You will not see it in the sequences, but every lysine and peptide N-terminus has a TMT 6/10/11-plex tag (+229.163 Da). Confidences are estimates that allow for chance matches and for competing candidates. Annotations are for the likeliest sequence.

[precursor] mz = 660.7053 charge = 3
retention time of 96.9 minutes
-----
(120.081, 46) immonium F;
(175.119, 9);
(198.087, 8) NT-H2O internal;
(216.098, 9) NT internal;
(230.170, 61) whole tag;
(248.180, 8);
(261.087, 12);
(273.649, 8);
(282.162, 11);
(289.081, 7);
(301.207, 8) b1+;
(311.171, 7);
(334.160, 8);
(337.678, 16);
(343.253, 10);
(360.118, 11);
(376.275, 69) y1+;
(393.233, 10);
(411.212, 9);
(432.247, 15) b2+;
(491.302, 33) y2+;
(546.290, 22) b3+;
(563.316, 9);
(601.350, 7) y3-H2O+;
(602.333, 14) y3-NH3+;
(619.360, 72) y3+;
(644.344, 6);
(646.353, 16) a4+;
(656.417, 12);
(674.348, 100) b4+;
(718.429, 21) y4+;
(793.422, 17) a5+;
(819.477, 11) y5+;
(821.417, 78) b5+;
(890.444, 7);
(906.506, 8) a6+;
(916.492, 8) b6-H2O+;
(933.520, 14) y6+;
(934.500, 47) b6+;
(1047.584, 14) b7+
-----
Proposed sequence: AMNQFLLNTVQDK - near certain, 99%
Elemental formula: C82[13C]8H148N20[15N]2O25S; Precursor mass error: +1.3 ppm; Bonds covered: 12 of 12; Measured neutral mass: 1979.094 Da

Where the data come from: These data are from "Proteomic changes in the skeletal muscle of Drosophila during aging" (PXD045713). Organism of origin: Drosophila melanogaster. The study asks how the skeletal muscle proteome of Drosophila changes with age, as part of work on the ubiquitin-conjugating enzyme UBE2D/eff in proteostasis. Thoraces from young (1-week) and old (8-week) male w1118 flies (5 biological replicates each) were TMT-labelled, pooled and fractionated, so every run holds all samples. The sample: run type: fraction series; strain: w1118; material: thorax (skeletal muscle), male; mixed conditions: age 1 week and 8 weeks; fraction: 6. The peptides result from digestion with trypsin. The instrument was Orbitrap Fusion, and the fragmentation method was HCD.